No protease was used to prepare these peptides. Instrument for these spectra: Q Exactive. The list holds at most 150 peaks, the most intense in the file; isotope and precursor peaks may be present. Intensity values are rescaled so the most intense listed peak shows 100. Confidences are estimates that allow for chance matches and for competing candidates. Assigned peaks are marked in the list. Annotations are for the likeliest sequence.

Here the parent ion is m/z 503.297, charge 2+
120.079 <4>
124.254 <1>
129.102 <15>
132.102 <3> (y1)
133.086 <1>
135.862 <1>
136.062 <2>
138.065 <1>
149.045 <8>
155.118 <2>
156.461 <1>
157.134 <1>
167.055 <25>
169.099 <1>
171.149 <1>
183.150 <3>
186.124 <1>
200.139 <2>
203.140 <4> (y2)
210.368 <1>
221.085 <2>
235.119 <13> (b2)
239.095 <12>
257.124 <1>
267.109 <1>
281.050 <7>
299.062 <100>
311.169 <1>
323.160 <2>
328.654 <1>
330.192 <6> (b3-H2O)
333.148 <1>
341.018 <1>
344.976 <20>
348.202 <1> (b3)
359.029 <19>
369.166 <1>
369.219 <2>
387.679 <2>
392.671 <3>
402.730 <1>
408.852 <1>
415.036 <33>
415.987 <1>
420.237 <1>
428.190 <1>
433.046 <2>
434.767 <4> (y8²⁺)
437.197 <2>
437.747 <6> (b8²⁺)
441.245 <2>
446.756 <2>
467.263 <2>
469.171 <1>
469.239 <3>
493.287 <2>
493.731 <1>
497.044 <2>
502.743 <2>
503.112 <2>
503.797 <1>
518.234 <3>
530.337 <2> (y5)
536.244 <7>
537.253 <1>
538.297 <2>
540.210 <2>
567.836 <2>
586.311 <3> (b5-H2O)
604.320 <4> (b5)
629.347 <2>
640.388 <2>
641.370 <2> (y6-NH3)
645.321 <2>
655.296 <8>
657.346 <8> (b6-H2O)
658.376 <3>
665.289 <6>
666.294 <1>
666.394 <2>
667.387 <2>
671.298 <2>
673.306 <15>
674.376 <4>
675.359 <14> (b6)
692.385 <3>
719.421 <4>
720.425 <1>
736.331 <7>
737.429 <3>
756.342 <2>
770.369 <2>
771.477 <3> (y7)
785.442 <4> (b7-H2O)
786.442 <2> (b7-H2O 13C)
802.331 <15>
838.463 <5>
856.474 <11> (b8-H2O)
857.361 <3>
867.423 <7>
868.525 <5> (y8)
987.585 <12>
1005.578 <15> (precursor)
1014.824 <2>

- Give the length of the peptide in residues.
  A total of 9 residues.

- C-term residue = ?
  L/I = leucine or isoleucine.

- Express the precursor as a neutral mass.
  Mass (neutral) 1004.579 Da, computed as (m/z − 1.00728) × 2.

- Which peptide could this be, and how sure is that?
  HPIQQAKAL 99%

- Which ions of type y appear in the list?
  y1, y2, y5, y7 and y8.